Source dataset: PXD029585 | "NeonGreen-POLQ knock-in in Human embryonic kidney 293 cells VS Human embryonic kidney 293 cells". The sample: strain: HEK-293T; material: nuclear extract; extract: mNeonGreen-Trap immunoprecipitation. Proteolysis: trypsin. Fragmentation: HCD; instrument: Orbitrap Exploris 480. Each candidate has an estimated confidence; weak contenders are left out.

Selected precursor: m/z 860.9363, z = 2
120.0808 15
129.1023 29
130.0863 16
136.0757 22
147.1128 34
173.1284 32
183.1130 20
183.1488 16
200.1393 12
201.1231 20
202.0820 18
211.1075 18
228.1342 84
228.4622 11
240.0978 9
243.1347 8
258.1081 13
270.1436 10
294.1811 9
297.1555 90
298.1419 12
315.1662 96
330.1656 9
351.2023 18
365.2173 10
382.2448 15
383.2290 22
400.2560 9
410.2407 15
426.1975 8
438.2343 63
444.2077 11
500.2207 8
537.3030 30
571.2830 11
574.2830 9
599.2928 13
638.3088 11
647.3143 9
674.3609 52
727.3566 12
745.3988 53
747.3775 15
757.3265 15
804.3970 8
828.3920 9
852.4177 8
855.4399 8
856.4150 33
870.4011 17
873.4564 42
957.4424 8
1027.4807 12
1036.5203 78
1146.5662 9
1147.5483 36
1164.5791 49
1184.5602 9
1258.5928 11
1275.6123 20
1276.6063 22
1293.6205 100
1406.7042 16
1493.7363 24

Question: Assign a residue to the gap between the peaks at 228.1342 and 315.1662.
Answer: For a gap of 87.0320, the match is serine (S), with residue mass 87.0320.

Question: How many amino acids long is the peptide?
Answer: Number of residues: 15.

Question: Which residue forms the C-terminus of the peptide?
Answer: Lysine (K).

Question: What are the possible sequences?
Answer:
- LNSIEQYQAHVSGFK, 0.99

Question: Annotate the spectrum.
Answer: 1293.6205 [y11], 315.1662 [b3], 297.1555 [b3-H2O], 228.1342 [b2], 1036.5203 [y9], 438.2343 [y4], 745.3988 [y7], 674.3609 [y6], 1164.5791 [y10], 873.4564 [y8], 1147.5483 [y10-NH3], 147.1128 [y1], 173.1284 [internal SI-CO], 537.3030 [y5], 129.1023 [y1-H2O], 1493.7363 [y13], 1276.6063 [y11-NH3], 136.0757 [immonium Y], 1275.6123 [y11-H2O], 201.1231 [internal SI], 183.1130 [internal SI-H2O], 202.0820 [internal NS], 351.2023 [y3], 211.1075 [b2-NH3], 130.0863 [y1-NH3], 1406.7042 [y12], 120.0808 [immonium F], 410.2407 [b4-H2O], 747.3775 [y13 2+], 258.1081 [internal EQ], 200.1393 [a2], 298.1419 [b3-NH3], 638.3088 [y11-H2O 2+], 444.2077 [internal NSIE], 1184.5602 [b10], 294.1811 [y2], 1146.5662 [y10-H2O], 647.3143 [y11 2+], 330.1656 [internal SIE], 240.0978 [internal EQ-H2O], 574.2830 [y10-NH3 2+], 804.3970 [y14 2+], 852.4177 [precursor-NH3 2+], 855.4399 [y8-H2O], 243.1347 [internal IE]

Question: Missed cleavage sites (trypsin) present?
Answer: Missed cleavages: none.

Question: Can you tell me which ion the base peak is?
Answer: The signal at m/z 1293.6205 corresponds to y11, namely the last 11 residues (EQYQAHVSGFK), charge 1+.